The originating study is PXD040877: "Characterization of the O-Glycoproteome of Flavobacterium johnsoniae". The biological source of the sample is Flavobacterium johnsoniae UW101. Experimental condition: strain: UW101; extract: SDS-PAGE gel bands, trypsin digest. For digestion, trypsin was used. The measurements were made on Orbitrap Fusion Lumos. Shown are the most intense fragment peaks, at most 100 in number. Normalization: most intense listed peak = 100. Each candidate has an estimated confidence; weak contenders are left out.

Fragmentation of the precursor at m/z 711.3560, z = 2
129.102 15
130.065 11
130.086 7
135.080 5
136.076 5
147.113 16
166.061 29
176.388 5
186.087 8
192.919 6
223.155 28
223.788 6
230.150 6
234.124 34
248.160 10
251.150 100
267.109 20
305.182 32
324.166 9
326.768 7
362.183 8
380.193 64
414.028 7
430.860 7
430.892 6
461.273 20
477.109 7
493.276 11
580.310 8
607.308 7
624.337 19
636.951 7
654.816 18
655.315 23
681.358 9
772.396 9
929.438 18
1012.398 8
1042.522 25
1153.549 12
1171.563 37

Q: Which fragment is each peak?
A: y1-H2O at 129.102; y1-NH3 at 130.086; imm. Y at 136.076; y1 at 147.113; a2 at 223.155; y2-H2O at 230.150; y2 at 248.160; b2 at 251.150; internal HE at 267.109; y3 at 305.182; b3-H2O at 362.183; b3 at 380.193; y5 at 461.273; b4 at 493.276; b5 at 580.310; y6-NH3 at 607.308; y6 at 624.337; y11++ at 654.816; y11++ 13C at 655.315; y8 at 929.438; y9 at 1042.522; y10-H2O at 1153.549; y10 at 1171.563

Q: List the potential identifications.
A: {"LHEISW[Dioxidation]YGVGTK": "90%"}

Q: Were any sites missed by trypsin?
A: None present.